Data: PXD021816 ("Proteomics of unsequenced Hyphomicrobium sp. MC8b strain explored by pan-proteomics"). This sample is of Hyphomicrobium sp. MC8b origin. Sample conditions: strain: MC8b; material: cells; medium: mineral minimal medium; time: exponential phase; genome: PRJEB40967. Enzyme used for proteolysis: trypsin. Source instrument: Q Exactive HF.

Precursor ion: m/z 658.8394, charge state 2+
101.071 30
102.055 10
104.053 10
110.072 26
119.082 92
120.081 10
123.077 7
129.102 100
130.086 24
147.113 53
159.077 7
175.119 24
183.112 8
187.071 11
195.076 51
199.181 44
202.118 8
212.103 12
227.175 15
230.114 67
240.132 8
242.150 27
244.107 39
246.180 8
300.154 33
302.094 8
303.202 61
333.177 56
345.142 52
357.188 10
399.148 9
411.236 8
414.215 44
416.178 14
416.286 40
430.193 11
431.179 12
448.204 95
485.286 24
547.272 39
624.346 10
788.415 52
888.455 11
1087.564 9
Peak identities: 129.102 y1-H2O, 448.204 y4, 230.114 b2, 333.177 y3, 147.113 y1, 788.415 y7, 345.142 b3, 199.181 internal-IL-CO, 547.272 y5, 300.154 internal-DAI, 101.071 imm(Q), 242.150 internal-LQ, 130.086 y1-NH3, 227.175 internal-IL, 416.178 b4, 431.179 y4-NH3, 212.103 b2-H2O, 430.193 y4-H2O, 187.071 internal-DA, 399.148 b4-NH3, 1087.564 y10, 202.118 a2, 159.077 internal-DA-CO
Proposed sequence: TQDAILQVN(deam)DAK
Assignment confidence: near certain
Mods: deamidation on N9
Precursor mass error: +1.7 ppm
Explained intensity: 60%
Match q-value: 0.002
Measured neutral mass: 1315.664 Da